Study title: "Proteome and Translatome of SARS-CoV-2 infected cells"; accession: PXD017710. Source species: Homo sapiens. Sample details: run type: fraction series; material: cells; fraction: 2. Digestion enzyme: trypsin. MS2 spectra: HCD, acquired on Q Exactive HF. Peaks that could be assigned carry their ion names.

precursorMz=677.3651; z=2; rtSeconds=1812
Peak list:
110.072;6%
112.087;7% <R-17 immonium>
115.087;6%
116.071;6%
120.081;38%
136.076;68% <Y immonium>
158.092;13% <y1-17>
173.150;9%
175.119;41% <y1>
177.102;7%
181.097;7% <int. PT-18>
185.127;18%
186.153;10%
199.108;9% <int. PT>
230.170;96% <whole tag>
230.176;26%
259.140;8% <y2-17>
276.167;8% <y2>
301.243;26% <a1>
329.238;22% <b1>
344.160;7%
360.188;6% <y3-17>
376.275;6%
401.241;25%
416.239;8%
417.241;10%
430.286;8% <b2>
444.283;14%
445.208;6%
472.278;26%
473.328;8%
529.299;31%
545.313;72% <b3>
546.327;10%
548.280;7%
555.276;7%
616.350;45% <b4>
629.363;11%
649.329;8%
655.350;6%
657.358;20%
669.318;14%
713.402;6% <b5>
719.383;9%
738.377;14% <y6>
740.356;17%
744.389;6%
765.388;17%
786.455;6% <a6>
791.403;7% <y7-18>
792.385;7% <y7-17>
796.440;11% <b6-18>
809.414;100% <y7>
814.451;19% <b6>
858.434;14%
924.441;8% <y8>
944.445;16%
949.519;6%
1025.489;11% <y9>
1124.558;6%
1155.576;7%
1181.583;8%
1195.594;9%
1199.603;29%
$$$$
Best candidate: (tmt)-VTDAPTYTTR (99%)
Formula: C56[13C]4H97N14[15N]O20
Precursor error: +1.3 ppm
Cleavages seen: 8 of 9
Source protein: CDKN2A-interacting protein (CDKN2AIP, Q9NXV6)
Organism: Homo sapiens
Neutral mass: 1352.716 Da
Stretches of unproven order: Y7-T8